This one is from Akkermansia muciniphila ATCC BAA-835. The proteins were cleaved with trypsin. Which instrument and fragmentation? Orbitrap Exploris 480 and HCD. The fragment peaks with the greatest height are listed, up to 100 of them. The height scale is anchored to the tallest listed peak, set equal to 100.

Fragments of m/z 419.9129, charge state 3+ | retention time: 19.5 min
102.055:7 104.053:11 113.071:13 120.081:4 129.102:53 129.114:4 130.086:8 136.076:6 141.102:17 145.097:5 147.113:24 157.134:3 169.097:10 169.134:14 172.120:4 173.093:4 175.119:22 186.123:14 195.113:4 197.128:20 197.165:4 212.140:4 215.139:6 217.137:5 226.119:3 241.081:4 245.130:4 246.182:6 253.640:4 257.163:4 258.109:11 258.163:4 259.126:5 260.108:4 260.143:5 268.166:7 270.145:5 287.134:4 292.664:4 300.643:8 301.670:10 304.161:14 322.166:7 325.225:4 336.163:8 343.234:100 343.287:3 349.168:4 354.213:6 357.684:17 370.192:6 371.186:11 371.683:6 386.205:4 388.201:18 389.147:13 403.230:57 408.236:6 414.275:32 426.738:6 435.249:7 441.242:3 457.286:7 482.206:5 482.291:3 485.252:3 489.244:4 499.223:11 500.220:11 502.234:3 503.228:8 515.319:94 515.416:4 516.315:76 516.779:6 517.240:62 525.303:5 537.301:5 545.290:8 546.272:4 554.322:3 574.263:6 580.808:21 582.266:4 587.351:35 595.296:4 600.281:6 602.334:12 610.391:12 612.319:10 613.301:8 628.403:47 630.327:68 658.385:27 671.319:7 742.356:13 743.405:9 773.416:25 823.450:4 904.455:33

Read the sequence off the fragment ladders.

Given a precursor m/z of 419.9129 and a charge of 3+, the neutral mass equals 1256.717 Da.

In the y series, reading runs from the C-terminus and begins at water plus a proton (19.018):
y1 147.113: +128.095 = K
y2 246.182: +99.069 = V
y3 343.234: +97.052 = P
y4 414.275: +71.041 = A
y5 515.319: +101.044 = T
y6 628.403: +113.084 = L/I
From the last y ion to the intact peptide (MH+): 629.32 = a gap, not read here

In the b series, reading runs from the N-terminus and begins at a proton (1.007):
b2 260.143: +259.136 = a gap that could be K + M
b3 388.201: +128.058 = Q
b4 517.240: +129.039 = E
b5 630.327: +113.087 = L/I
b6 743.405: +113.078 = L/I

These steps get as far as [259.136 Da]QELLTAPVK, leaving the gaps open. Each L may be isoleucine.

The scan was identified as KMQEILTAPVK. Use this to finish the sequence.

Gap 259.136 -> KM (259.135)
Calculated mass 1256.716 Da; observed 1256.717 Da.

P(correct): 99%
Matched peaks: y3 (343.234) | y5 (515.319) | b5 (630.327) | b4 (517.240) | y1-H2O (129.102) | y6 (628.403) | y4 (414.275) | y1 (147.113) | int(PV) (197.128) | b3 (388.201) | int(AP-CO) (141.102) | int(PV-CO) (169.134) | int(MQE) (389.147) | a5 (602.334) | y6-H2O (610.391) | b4-NH3 (500.220) | int(QE) (258.109) | immonium M (104.053) | int(AP) (169.097) | b5-H2O (612.319) | b6 (743.405) | b5-NH3 (613.301) | y1-NH3 (130.086) | immonium E (102.055) | int(APV) (268.166) | b3-H2O (370.192) | y2 (246.182) | int(LT) (215.139) | b4 2+ (259.126) | int(TA-CO) (145.097) | int(TAP) (270.145) | b2 (260.143) | int(TA) (173.093) | y5 2+ (258.163) | int(MQ) (260.108) | y3-H2O (325.225) | y3 2+ (172.120) | int(MQEI) (502.234)